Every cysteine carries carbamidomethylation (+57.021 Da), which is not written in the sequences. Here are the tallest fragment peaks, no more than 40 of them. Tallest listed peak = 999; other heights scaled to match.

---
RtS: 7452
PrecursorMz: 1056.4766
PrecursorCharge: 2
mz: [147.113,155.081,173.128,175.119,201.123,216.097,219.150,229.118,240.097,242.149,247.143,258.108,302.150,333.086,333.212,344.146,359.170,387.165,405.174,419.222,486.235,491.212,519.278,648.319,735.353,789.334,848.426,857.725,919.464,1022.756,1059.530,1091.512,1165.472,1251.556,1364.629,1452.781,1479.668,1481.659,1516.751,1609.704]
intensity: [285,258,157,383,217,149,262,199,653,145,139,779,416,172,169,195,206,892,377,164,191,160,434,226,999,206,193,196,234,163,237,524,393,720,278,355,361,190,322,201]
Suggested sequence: EQFVEDICGDAISEGESVK
Conf.: very strong, 99%
Modifications: only the fixed ones
Formula: C88H138N22O36S
Monoisotopic mass: 2110.9365 Da
Mass error: +1.0 ppm
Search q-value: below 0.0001
Neutral mass: 2110.939 Da
Residues whose order the peaks leave open: E1-Q2, V4-E5, G9-D10, G15-E16, S17-V18
Assigned peaks:
147.113 → y1
333.212 → y3
519.278 → y5
648.319 → y6
735.353 → y7
848.426 → y8
919.464 → y9
1091.512 → y11
1251.556 → y12
1364.629 → y13
1479.668 → y14
258.108 → b2
405.174 → b3
240.097 → b2-18
387.165 → b3-18
486.235 → b4-18
173.128 → int IS-28
201.123 → int IS
219.150 → int FV-28
229.118 → int VE
247.143 → int FV
333.086 → int CGD
344.146 → int VED
491.212 → int FVED

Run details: Sample species: Schistosoma mansoni. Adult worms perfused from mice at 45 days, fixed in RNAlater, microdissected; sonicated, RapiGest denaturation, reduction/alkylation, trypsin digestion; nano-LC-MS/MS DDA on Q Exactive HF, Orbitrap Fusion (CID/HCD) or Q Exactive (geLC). Sample details: material: male posterior third (back end); time: adult, 45 days after mouse infection; sex: male. Proteins were subjected to digestion with trypsin.